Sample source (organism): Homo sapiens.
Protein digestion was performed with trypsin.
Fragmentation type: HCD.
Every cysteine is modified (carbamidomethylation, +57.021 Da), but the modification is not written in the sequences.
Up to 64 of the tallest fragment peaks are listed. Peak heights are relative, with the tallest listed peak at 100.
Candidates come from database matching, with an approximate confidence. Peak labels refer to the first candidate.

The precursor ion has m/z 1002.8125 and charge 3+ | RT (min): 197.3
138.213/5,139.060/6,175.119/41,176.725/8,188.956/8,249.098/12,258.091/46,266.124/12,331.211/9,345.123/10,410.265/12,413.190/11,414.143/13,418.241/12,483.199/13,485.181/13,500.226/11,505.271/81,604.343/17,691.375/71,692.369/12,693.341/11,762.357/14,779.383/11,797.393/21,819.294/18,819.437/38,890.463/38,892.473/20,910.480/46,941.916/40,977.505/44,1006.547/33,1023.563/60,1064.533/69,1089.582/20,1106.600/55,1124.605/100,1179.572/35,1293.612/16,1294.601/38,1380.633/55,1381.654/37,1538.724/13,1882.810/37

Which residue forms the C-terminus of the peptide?
Arginine, written R.

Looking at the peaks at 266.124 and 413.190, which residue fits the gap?
The gap comes to 147.066. The residue that fits is phenylalanine (F), residue mass 147.068.

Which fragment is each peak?
175.119: y1 +R; 331.211: y3 +GV; 418.241: y4 +S; 505.271: y5 +S; 604.343: y6 +V; 691.375: y7 +S; 819.437: y8 +Q; 890.463: y9 +A; 977.505: y10 +S; 1064.533: y11 +S; 1179.572: y12 +D; 1293.612: y13 +N; 1380.633: y14 +S; 1538.724: y16 +SA; 1882.810: y19 +PCS; 941.916: y19++; 266.124: b2 +QH; 413.190: b3 +F; 500.226: b4 +S; 797.393: b7 +PLS; 910.480: b8 +L; 1023.563: b9 +L; 1124.605: b10 +T; 249.098: b2-NH3; 483.199: b4-NH3; 693.341: b6-NH3; 779.383: b7-H2O; 892.473: b8-H2O; 1006.547: b9-NH3; 1106.600: b10-H2O; 258.091: int. PC; 345.123: int. PCS

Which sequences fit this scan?
QHFSPLSLLTPCSSASNDSSAQSVSSGVR, 98%

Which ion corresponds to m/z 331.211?
The peak at m/z 331.211 is assigned to y3, which represents the last 3 residues (GVR), charge 1+.

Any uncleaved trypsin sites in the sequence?
No missed sites.